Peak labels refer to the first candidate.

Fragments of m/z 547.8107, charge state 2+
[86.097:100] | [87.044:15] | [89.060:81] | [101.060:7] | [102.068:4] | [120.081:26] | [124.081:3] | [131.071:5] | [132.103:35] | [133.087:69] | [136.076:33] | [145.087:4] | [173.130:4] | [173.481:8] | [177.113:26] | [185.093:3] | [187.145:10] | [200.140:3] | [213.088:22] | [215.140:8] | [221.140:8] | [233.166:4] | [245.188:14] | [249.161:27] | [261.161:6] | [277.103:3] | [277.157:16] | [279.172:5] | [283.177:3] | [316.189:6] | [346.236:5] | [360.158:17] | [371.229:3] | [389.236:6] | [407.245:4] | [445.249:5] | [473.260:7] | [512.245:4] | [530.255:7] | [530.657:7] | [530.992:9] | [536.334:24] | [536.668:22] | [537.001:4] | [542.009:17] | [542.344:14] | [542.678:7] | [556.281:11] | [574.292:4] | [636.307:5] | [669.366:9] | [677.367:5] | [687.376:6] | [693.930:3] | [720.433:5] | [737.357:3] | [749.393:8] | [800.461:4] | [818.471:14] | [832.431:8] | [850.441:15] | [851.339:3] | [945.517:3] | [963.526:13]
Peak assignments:
86.097 imm L/I
120.081 imm F
132.103 y_1
136.076 imm Y
245.188 y_2
249.161 a_2
277.157 b_2
346.236 y_3
360.158 int(PDF)
574.292 int(PDFLT)
636.307 b_5
687.376 int(PDFLTL)
749.393 b_6
800.461 y_7-H2O
818.471 y_7
832.431 b_7-H2O
850.441 b_7
945.517 b_8-H2O
963.526 b_8
Peptide candidates:
1. YIPDFLTLL: firm
Mods: none
Calculated mass: 1093.6059 Da
Precursor error: +0.8 ppm
Intensity explained: 42%
Cleavages seen: 5 of 8
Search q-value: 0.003
Protein match: Armadillo repeat-containing X-linked protein 5 (ARMCX5, Q6P1M9)
Species: Homo sapiens
Precursor neutral mass: 1093.607 Da
Residues whose order the peaks leave open: Y1-I2, P3-F5

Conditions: The specimen is from Homo sapiens. No protease step here; the peptides were measured undigested. Run on Orbitrap Fusion, fragmented with HCD.